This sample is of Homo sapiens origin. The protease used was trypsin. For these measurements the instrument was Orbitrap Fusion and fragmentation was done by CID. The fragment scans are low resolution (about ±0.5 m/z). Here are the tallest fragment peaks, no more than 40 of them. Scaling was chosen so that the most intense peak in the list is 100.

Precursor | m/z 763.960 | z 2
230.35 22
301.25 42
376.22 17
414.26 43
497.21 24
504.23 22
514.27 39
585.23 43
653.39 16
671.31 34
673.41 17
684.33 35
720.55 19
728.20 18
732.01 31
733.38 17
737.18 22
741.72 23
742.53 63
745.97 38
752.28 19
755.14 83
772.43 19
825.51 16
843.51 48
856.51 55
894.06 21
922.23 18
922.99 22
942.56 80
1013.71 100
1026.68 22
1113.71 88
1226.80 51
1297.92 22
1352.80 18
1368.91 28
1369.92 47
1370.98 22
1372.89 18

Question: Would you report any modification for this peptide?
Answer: Yes. Present: a TMT 6/10/11-plex tag on the N-terminus and acetylation on K4.

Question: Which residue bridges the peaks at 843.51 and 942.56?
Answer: It works out to 99.05, which fits valine (V) (residue mass 99.07).

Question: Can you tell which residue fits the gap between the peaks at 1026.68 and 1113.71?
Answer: The step is 87.03; serine (S) has residue mass 87.03 and matches it.

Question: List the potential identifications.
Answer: [TMT6plex]-AISK[Acetyl]TAVAPIER
Confidence: confident, 99%

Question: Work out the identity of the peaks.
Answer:
301.25 → b1
414.26 → b2
497.21 → y4-NH3
514.27 → y4
585.23 → y5
653.39 → b4-H2O
671.31 → b4
684.33 → y6
755.14 → precursor-H2O^2+
772.43 → b5
825.51 → b6-H2O
843.51 → b6
856.51 → y8
942.56 → b7
1013.71 → b8
1026.68 → y9
1113.71 → y10
1226.80 → y11
1352.80 → b11

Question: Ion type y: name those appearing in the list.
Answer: y4, y5, y6, y8, y9, y10 and y11.